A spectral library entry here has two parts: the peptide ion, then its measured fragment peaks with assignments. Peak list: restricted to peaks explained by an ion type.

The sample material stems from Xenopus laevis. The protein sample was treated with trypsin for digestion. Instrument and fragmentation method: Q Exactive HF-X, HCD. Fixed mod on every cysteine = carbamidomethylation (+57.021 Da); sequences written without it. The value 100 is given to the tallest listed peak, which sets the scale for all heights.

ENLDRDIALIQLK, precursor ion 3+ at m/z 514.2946
101.071;20.6 [imm Q]
102.055;25.4 [a1]
129.102;55.6 [y1-H2O]
130.086;17.1 [y1-NH3]
147.113;37.8 [y1]
201.124;31.1 [internal LD-CO]
214.155;12.1 [internal IQ-CO]
226.082;27.5 [b2-H2O]
229.119;15.9 [internal LD]
242.150;44.7 [internal IQ]
260.197;48.1 [y2]
355.234;37.2 [internal LIQ]
370.244;22.7 [y3-H2O]
371.229;39.2 [y3-NH3]
388.255;30.8 [y3]
501.339;63.7 [y4]
592.853;22.4 [y10^2]
614.424;63.4 [y5]
649.397;21.6 [y11^2]
685.461;53.5 [y6]
725.321;100.0 [b6-H2O]
743.330;14.6 [b6]
838.407;33.3 [b7-H2O]
909.444;24.0 [b8-H2O]
Conf.: near certain, 99%